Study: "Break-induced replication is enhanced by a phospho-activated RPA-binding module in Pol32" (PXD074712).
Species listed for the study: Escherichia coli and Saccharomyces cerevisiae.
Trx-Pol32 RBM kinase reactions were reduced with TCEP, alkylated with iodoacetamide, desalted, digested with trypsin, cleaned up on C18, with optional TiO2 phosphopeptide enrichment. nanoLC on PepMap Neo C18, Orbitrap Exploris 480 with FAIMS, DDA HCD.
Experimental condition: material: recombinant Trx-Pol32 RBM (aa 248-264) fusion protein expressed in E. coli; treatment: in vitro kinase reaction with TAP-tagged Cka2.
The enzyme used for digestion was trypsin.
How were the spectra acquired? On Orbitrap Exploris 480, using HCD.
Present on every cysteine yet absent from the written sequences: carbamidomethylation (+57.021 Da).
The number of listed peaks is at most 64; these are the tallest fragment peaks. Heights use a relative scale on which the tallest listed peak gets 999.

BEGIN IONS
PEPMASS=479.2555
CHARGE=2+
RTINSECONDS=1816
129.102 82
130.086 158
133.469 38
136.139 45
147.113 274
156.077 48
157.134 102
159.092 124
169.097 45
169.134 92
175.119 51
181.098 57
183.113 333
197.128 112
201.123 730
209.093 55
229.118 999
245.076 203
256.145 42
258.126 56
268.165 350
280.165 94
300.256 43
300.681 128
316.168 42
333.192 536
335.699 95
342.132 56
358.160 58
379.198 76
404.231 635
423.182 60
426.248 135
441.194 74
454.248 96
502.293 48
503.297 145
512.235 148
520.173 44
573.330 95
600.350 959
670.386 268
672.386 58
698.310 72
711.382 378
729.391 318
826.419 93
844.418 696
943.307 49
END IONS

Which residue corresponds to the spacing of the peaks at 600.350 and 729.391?
Gap of 129.041 observed, consistent with residue mass 129.043 for glutamate (E).

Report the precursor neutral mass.
956.496 Da, where the mass equals 2 times (m/z − 1.00728).

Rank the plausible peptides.
LDEPVAWK - 99%

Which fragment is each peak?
{"y1": 147.113, "y2": 333.192, "y3": 404.231, "y4": 503.297, "y5": 600.350, "y5 2+": 300.681, "y6": 729.391, "y7": 844.418, "b2": 229.118, "b3": 358.160, "y1-H2O": 129.102, "y1-NH3": 130.086, "y2-NH3": 316.168, "y6-H2O": 711.382, "y7-H2O": 826.419, "a2": 201.123, "int PV-CO": 169.134, "int PV": 197.128, "int DE": 245.076, "int AW": 258.126, "int PVA": 268.165, "int DEP": 342.132, "int PVAW": 454.248, "W immonium": 159.092}

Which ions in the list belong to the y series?
y1, y2, y3, y4, y5, y6 and y7.

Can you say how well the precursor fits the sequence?
The theoretical value, m/z 479.2556, yields a relative error of -0.3 ppm.

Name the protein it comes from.
Ribosomal small subunit pseudouridine synthase A (rsuA, P0AA45, Escherichia coli), residues 87 to 94.

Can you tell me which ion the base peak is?
At m/z 229.118 the ion is b2, which denotes the first 2 residues (LD), charge 1+.